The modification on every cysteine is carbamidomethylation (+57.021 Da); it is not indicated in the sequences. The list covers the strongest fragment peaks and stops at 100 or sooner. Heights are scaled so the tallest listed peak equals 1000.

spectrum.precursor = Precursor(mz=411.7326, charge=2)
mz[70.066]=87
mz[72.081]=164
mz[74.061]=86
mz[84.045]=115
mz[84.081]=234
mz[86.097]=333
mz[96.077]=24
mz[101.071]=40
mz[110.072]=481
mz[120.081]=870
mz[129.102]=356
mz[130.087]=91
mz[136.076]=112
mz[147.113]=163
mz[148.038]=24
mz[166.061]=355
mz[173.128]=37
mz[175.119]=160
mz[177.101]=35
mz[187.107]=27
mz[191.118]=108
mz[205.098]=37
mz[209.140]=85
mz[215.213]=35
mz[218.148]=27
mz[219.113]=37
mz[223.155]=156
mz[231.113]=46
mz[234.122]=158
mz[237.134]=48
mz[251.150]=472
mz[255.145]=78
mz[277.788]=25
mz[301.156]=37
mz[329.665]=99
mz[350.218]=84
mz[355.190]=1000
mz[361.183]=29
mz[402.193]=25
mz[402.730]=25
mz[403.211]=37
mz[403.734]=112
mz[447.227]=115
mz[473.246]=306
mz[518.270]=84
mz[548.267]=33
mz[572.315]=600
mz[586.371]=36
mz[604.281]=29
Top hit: IHVNSPR
Reliability: high
Modified residues: none
Chemical formula: C35H59N13O10
Theoretical neutral mass: 821.4508 Da
Intensity explained: 53%
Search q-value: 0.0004
Protein match: inositol-3-phosphate synthase (100120488, A0A7M7G4S9)
Residues: 6-12
Protein's organism: Nasonia vitripennis
Measured neutral mass: 821.451 Da
Order not shown by the fragments: N4-P6
Fragment matches: 175.12 is y1, 473.25 is y4, 572.32 is y5, 355.19 is y6^2, 251.15 is b2, 350.22 is b3, 255.15 is y2-17, 223.16 is a2, 402.73 is prec-18^2, 209.14 is int HV-28, 237.13 is int HV, 70.07 is imm P, 72.08 is imm V, 86.10 is imm L/I, 110.07 is imm H

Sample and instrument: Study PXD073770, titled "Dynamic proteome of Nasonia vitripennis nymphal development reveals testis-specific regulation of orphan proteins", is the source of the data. Sample origin: Nasonia vitripennis. Protease used: trypsin. Spectrometer: Q Exactive HF.